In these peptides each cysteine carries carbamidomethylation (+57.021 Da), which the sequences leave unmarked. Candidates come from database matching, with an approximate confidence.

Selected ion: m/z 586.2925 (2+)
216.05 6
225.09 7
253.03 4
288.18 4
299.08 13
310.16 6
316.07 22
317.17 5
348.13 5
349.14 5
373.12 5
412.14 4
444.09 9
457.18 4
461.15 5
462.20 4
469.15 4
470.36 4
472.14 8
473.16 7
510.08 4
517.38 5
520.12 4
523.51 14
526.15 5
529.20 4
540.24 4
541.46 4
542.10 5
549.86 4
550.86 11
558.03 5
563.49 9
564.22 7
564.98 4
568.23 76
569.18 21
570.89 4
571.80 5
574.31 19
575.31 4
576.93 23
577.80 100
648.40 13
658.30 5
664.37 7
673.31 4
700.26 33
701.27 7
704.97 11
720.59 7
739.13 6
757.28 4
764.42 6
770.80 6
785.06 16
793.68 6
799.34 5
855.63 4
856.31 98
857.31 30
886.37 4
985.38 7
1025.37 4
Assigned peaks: y2+ at 310.16 | y3+ at 473.16 | y5+ at 700.26 | y6+ at 799.34 | y7+ at 856.31 | y8+ at 985.38 | b2+ at 316.07 | b3+ at 373.12 | b4+ at 472.14 | b8+ at 1025.37 | a4+ at 444.09 | y5+ isotope at 701.27 | y7+ isotope at 857.31
Interpretation: WEGVLNYYK
How sure: 99%
Other candidates: none
Formula: C57H78N12O15
Calculated monoisotopic mass: 1170.5710 Da
Precursor mass error: -0.4 ppm
Explained intensity: 32%
Backbone bonds with an ion: 7 of 8
Protein: Fructose-bisphosphate aldolase class 2 (fbaA, P0AB72)
Residues: 297-305
Species: Escherichia coli
Precursor neutral mass: 1170.570 Da
Specificity: one end was not made by the enzyme
Residues whose order the peaks leave open: L5-N6

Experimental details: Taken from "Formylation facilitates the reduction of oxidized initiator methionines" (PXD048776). Sample organism: Escherichia coli. Sample conditions: method: C18 nanoLC, Orbitrap Fusion Lumos, positive mode, DDA CID. The proteins had been digested by trypsin. For these spectra the fragmentation method was CID. Fragments were measured at unit resolution, so match them within 0.5 m/z.